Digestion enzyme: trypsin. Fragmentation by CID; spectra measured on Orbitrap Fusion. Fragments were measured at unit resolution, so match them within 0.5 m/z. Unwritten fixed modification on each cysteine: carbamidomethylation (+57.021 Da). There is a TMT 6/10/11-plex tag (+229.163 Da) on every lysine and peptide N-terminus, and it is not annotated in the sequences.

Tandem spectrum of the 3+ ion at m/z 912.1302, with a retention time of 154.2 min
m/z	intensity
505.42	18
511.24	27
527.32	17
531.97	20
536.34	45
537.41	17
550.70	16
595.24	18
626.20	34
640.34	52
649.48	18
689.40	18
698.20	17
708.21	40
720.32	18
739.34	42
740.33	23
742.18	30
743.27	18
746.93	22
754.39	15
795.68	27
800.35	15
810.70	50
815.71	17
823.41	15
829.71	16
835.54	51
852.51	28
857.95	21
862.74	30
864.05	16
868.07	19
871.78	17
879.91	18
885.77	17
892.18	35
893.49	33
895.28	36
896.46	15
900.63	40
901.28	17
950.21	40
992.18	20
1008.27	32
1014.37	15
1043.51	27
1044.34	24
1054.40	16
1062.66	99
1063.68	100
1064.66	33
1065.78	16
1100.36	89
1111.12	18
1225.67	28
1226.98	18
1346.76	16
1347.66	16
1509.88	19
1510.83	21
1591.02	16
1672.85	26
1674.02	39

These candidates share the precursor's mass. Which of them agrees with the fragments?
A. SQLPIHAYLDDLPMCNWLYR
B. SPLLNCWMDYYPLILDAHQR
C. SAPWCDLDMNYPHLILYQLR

SPLLNCWMDYYPLILDAHQR, candidate B. b and y ions matched to peaks: 3 for A, 14 for B and 1 for C.

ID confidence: 99%
Marked peaks:
m/z 511.24: y4+
m/z 626.20: y5+
m/z 739.34: y6+
m/z 852.51: y7+
m/z 1062.66: y9+
m/z 531.97: y9++
m/z 1225.67: y10+
m/z 527.32: b3+
m/z 640.34: b4+
m/z 754.39: b5+
m/z 1100.36: b7+
m/z 1346.76: b9+
m/z 1672.85: b11+
m/z 885.77: b12++
m/z 740.33: y6+ 13C
m/z 1347.66: b9+ 13C